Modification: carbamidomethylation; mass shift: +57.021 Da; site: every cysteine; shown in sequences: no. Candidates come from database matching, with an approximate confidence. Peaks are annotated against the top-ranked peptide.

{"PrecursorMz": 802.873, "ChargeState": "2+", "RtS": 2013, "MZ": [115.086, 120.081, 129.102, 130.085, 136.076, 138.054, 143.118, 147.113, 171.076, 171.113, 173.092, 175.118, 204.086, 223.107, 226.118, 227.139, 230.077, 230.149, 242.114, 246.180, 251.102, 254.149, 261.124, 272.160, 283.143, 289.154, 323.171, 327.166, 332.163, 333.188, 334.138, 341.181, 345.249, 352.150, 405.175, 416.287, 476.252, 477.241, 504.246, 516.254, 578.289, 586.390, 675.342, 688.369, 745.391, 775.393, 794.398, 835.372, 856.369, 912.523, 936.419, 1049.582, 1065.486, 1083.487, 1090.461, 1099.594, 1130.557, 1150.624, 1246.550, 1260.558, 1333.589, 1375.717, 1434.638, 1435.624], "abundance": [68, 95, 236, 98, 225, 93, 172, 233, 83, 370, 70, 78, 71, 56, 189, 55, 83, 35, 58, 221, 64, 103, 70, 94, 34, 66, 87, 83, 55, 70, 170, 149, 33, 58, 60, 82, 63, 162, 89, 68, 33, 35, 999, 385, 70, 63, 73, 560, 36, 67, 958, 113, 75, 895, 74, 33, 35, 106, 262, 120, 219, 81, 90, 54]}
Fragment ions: y1 = 175.118; y3 = 333.188; y5 = 477.241; y6 = 578.289; y7 = 675.342; y8 = 835.372; y9 = 936.419; y10 = 1083.487; y11 = 1246.550; y12 = 1333.589; y13 = 1434.638; b2 = 171.113; b3 = 272.160; y10-H2O = 1065.486; b3-H2O = 254.149; b4-H2O = 341.181; b5-H2O = 504.246; a2 = 143.118; AT internal = 173.092; SY-CO internal = 223.107; SY internal = 251.102; TSY-H2O internal = 334.138; TSY internal = 352.150; imm F = 120.081; imm Y = 136.076
Best match: VATSYFTCPTGSSAR [high, 99%]
Modifications: only the fixed ones
Molecular formula: C68H105N19O24S
Intensity explained: 63%
Cleavages seen: 11 of 14
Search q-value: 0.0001
Protein match: P21-carboxy-terminal region-binding protein (TGGT1_228490, S7UXF2)
Residues: 310-324
Protein's organism: Toxoplasma gondii

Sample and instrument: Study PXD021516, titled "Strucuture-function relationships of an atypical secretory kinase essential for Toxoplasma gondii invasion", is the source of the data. The sample material stems from Toxoplasma gondii GT1. Digestion protease: trypsin. Instrument of acquisition: Q Exactive Plus.